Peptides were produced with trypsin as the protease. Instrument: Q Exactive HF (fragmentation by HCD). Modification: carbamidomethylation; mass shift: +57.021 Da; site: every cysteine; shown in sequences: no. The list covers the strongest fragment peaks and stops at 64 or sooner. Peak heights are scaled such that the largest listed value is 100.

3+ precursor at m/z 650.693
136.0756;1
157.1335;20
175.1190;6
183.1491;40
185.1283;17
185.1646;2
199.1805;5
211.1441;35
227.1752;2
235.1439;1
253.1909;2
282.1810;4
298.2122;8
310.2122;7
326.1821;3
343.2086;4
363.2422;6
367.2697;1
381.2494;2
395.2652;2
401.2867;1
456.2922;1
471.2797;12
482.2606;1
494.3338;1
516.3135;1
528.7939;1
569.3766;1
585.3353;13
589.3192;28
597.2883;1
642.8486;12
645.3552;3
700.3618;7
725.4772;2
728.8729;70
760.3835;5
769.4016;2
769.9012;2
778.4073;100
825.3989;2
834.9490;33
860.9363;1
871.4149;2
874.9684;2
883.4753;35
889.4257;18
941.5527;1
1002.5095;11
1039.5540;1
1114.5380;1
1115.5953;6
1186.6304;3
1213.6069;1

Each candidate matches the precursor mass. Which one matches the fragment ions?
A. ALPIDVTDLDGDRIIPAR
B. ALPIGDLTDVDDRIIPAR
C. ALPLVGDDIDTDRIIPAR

The answer is C, ALPLVGDDIDTDRIIPAR. Matched b and y ion counts: 12 for A, 12 for B and 20 for C.

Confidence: 0.99
Fragment matches: a2 at 157.1335, y1 at 175.1190, internal LP-28 at 183.1491, b2 at 185.1283, internal II-28 at 199.1805, internal LP at 211.1441, internal II at 227.1752, b3 at 282.1810, internal PLV at 310.2122, y3-17 at 326.1821, y3 at 343.2086, y6^2 at 363.2422, a4 at 367.2697, b4 at 395.2652, y4 at 456.2922, y8^2 at 471.2797, internal PLVGD at 482.2606, b5 at 494.3338, y9^2 at 528.7939, y5 at 569.3766, y10^2 at 585.3353, y16^3 at 589.3192, internal PLVGDD at 597.2883, y11^2 at 642.8486, y12^2 at 700.3618, y6 at 725.4772, y13^2 at 728.8729, y14-18^2 at 769.4016, y14-17^2 at 769.9012, y14^2 at 778.4073, y15^2 at 834.9490, y16-17^2 at 874.9684, y16^2 at 883.4753, y8 at 941.5527, y9-17 at 1039.5540